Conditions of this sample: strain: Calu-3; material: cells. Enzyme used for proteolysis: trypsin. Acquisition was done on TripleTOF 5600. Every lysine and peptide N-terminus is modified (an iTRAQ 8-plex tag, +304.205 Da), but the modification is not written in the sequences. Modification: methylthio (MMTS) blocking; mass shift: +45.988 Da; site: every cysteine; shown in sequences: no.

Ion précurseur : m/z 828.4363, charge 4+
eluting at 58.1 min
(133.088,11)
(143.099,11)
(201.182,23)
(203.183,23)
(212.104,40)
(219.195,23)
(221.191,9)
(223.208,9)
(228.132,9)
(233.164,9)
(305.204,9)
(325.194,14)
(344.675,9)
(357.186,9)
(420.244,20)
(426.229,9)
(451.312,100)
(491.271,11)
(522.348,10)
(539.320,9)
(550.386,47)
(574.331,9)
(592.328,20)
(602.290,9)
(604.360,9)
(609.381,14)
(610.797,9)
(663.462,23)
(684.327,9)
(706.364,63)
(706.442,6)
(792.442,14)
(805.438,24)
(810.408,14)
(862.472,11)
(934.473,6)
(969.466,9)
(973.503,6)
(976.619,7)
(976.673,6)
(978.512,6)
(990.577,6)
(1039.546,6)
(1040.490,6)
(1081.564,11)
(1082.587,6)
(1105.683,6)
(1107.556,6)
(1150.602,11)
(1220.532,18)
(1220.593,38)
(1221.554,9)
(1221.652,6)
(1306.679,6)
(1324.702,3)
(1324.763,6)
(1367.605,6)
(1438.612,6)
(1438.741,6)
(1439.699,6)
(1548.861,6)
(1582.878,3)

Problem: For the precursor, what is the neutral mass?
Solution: 3309.716 Da, where the mass equals 4 times (m/z − 1.00728).

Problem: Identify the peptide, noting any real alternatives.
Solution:
1. DATNVGDEGGFAPNILENSEALELVK (99%)

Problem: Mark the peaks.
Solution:
y1	451.31
b4	706.36
y2	550.39
int. PN	212.10
b10	1220.59
b5	805.44
y3	663.46
b1	420.24
b3	592.33
b2	491.27
b6	862.47
int. NI	228.13
y6	976.62
y7	1105.68
y11	1548.86

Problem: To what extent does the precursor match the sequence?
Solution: m/z (calc) = 828.4370; error = -0.9 ppm.